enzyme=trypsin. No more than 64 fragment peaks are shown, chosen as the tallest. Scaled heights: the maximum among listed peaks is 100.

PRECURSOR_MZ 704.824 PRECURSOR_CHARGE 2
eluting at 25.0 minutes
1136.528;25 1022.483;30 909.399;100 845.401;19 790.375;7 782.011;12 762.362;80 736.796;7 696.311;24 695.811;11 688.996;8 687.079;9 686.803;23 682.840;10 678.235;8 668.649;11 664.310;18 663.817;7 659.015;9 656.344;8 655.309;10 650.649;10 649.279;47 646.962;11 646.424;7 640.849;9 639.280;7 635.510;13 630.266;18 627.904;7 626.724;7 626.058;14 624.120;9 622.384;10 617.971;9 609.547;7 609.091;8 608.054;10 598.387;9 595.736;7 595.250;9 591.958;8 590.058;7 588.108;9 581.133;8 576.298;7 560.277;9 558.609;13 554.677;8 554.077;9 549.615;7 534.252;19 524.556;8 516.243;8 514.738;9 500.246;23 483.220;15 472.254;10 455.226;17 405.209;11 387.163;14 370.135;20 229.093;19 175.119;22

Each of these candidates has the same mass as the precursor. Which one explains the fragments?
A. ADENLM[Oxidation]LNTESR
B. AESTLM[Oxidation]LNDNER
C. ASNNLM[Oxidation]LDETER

C: ASNNLM[Oxidation]LDETER. Number of matched b and y ions: 1 for A, 3 for B and 10 for C.

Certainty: 0.99
Labelled peaks:
175.119	y1
229.093	internal-NN
370.135	b4-17
387.163	b4
405.209	y3
472.254	a5
483.220	b5-17
500.246	b5
516.243	y4-18
534.252	y4
649.279	y5
695.811	precursor-18^2+
696.311	precursor-17^2+
762.362	y6
845.401	y7-64
909.399	y7
1022.483	y8
1136.528	y9